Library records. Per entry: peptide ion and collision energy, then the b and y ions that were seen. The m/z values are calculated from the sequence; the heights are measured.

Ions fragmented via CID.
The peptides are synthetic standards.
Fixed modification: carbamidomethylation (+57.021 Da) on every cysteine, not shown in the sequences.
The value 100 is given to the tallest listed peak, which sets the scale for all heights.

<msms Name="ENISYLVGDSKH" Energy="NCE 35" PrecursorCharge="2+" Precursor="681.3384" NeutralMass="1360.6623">
<m_z>244.093 284.172 357.177 371.204 444.209 459.738 486.231 503.254 543.252 559.796 603.804 607.272 616.817 642.321 720.356 755.405 819.425 876.446 918.468 991.473 1005.500 1078.505 1118.584 1206.600</m_z>
<h>13 4 8 20 6 5 12 15 100 24 4 11 26 74 16 63 24 9 44 8 79 6 11 16</h>
<assignment>"b2" "y2" "b3" "y3" "b4" "y8++" "y4" "y9++" "y5" "y10++" "b11++" "b5" "y11++" "y6" "b6" "y7" "b7" "b8" "y8" "b9" "y9" "b10" "y10" "b11"</assignment>
</msms>

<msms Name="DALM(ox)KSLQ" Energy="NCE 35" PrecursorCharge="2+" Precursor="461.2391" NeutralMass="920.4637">
<m_z>147.076 187.071 260.160 300.155 347.193 368.207 388.205 403.726 447.191 475.287 575.286 622.323 662.318 735.407 775.402</m_z>
<h>17 12 6 14 3 100 2 6 16 24 3 53 6 15 42</h>
<assignment>"y1" "b2" "y2" "b3" "y3" "y6++" "b7++" "y7++" "b4" "y4" "b5" "y5" "b6" "y6" "b7"</assignment>
</msms>

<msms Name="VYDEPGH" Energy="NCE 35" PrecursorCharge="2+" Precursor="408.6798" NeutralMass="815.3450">
<m_z>263.139 310.151 359.146 378.166 439.194 507.209 554.221 717.284</m_z>
<h>37 12 3 7 5 4 100 10</h>
<assignment>"b2" "y3" "y6++" "b3" "y4" "b4" "y5" "y6"</assignment>
</msms>